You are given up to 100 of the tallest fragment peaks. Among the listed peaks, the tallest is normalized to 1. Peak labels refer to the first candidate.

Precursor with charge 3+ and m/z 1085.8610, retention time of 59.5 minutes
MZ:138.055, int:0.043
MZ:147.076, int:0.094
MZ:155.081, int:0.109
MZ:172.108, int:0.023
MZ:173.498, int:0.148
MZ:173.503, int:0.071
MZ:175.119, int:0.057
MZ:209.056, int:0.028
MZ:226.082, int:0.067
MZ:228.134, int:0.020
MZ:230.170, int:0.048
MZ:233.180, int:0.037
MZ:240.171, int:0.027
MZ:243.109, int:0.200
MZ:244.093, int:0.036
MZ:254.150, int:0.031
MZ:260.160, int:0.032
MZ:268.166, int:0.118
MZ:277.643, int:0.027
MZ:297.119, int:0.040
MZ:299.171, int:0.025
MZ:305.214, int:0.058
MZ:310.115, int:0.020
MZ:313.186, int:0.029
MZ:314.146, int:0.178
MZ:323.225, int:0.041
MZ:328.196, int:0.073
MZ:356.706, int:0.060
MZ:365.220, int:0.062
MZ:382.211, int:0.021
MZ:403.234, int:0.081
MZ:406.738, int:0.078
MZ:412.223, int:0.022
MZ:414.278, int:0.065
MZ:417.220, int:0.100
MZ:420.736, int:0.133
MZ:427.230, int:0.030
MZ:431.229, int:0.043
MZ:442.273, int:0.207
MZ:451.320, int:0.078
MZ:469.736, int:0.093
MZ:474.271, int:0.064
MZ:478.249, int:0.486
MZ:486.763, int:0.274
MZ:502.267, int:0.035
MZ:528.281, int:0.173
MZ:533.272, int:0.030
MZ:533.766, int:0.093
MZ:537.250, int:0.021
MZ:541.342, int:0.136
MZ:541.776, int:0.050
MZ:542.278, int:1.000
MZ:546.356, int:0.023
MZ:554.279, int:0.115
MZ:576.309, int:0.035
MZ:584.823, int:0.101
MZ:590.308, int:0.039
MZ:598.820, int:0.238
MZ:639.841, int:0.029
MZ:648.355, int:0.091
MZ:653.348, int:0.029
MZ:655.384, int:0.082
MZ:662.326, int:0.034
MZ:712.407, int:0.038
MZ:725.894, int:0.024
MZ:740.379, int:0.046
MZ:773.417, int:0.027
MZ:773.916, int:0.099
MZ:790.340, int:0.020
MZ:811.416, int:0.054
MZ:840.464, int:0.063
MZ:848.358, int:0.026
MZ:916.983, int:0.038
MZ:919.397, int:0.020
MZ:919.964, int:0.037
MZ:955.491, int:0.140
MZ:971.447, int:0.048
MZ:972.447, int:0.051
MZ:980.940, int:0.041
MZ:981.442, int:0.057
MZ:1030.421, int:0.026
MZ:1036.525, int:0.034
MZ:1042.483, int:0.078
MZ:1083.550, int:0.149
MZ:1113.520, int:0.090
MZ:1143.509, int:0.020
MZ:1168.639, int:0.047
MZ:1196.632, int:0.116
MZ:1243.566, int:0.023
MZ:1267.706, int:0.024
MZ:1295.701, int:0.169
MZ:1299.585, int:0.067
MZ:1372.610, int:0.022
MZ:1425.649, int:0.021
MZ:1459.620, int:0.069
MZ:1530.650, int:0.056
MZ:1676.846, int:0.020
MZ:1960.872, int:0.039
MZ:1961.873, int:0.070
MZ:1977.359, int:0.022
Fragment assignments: y1+ +R 175.119 | y4+ +GAN 417.220 | y5+ +H 554.279 | y5++ 277.643 | y6+ +V 653.348 | y7+ +S 740.379 | y8+ +A 811.416 | y9+ +C(cam) 971.447 | y10+ +A 1042.483 | y11+ +A 1113.520 | y13+ +GE 1299.585 | y14+ +C(cam) 1459.620 | y15+ +A 1530.650 | y19+ 1960.872 | y19++ 980.940 | b1+ +(tmtpro)-H 442.273 | b2+ +V 541.342 | b3+ +N 655.384 | b3++ 328.196 | b4+ +G 712.407 | b4++ 356.706 | b5+ +Q 840.464 | b5++ 420.736 | b6+ +D 955.491 | b6++ 478.249 | b7+ +Q 1083.550 | b7++ 542.278 | b8+ +I 1196.632 | b8++ 598.820 | b9+ +V 1295.701 | b9++ 648.355 | y5-NH3+ 537.250 | b5-NH3++ 412.223 | b6-NH3++ 469.736 | b7-H2O++ 533.272 | b7-NH3++ 533.766 | b8-NH3++ 590.308 | b9-NH3++ 639.841 | b12-NH3++ 773.417 | a1+ 414.278 | a8+ 1168.639 | a9+ 1267.706 | int(PG) 155.081 | int(GAN) 243.109 | int(QD) 244.093 | int(VPG) 254.150 | int(PGL) 268.166 | int(PGLY) 431.229 | int(PGLYA) 502.267 | cleaved tag 305.214 | y9+ iso1 972.447 | y19++ iso1 981.442 | y19+ iso1 1961.873
Proposed peptide: (tmtpro)-HVNGQDQIVPGLYAC(cam)GEAAC(cam)ASVHGANR
Estimated confidence: 0.99
PTMs: a TMTpro tag on the N-terminus, carbamidomethylation on C15 and carbamidomethylation on C20
Molecular formula: C130[13C]7H216N42[15N]2O44S2
Monoisotopic mass: 3254.5634 Da
Share of listed intensity explained: 68%
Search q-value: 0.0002
From protein: Succinate dehydrogenase [ubiquinone] flavoprotein subunit, mitochondrial (Sdha, Q920L2)
Protein positions: 416-443

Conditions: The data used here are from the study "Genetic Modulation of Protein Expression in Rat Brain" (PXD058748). The sample was obtained from Rattus norvegicus. Sample conditions: material: whole brain. The enzyme used for digestion was trypsin. The instrument was Orbitrap Fusion, and the fragmentation method was HCD.